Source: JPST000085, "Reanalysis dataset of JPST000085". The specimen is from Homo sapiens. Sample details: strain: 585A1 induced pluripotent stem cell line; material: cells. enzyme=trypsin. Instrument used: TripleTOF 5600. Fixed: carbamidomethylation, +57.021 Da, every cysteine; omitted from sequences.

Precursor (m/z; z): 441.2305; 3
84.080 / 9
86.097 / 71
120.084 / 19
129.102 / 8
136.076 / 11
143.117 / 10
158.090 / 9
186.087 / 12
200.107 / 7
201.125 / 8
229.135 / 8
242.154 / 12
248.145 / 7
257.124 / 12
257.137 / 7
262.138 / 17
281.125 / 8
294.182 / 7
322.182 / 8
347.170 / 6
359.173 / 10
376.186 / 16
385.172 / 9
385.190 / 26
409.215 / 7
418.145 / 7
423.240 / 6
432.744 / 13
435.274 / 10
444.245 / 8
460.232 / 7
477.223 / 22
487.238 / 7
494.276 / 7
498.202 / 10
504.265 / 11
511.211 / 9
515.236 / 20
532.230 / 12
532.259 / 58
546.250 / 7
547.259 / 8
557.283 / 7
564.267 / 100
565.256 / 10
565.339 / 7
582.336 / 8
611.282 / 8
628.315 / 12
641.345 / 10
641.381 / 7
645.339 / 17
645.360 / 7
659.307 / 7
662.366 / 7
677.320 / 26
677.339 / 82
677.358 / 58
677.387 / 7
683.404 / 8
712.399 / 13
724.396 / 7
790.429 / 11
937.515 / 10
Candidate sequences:
* NAAQFLLSTNDK (prob. 99%)
Modified residues: none | Molecular formula: C57H92N16O20 | Calculated mass: 1320.6674 Da | Precursor error: +1.7 ppm | Intensity explained: 53% | Bonds covered: 9 of 11 | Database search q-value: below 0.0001 | From protein: Serine/threonine-protein phosphatase 2A 55 kDa regulatory subunit B alpha isoform (PPP2R2A, P63151) | Residues: 106-117 | Stretches of unproven order: N1-A2, D11-K12
Assigned peaks: imm K-NH3 84.080 | imm L/I 86.097 | y(1)-H2O 129.102 | a(2) 158.090 | b(2) 186.087 | internal-LS 201.125 | b(3) 257.124 | y(2) 262.138 | internal-AQF 347.170 | y(3) 376.186 | b(4) 385.190 | y(4) 477.223 | b(5) 532.259 | y(5)-H2O 546.250 | y(5) 564.267 | b(6)-NH3 628.315 | b(6) 645.339 | y(6) 677.339 | y(7) 790.429 | y(8) 937.515